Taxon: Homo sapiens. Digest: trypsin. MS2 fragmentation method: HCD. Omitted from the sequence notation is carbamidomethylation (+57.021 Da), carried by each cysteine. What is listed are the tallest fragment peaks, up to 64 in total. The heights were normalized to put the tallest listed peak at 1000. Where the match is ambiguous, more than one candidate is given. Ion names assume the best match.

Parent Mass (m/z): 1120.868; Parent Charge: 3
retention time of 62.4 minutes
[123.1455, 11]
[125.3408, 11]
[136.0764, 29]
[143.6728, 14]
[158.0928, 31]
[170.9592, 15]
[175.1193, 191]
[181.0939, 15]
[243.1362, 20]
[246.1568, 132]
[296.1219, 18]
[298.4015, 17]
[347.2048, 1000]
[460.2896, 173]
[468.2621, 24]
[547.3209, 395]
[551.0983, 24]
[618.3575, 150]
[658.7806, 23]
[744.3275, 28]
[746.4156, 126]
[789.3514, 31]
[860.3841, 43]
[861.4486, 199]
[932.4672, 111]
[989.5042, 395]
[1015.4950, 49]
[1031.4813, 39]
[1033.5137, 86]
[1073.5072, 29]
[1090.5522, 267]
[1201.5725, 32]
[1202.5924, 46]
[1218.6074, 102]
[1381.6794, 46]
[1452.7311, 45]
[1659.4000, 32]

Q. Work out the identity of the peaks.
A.
136.0764  Imm-Y
158.0928  y1-17
175.1193  y1
243.1362  b2
246.1568  y2
347.2048  y3
460.2896  y4
547.3209  y5
618.3575  y6
746.4156  y7
861.4486  y8
932.4672  y9
989.5042  y10
1015.4950  b9-18
1033.5137  b9
1090.5522  y11
1201.5725  y12-17
1218.6074  y12
1381.6794  y13
1452.7311  y14

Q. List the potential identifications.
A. LETTWMTAVGLSEM[Oxidation]AAEAAYQTGADQASITAR, probability 0.90; or LETTWM[Oxidation]TAVGLSEMAAEAAYQTGADQASITAR, probability 0.05

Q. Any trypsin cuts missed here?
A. There are none.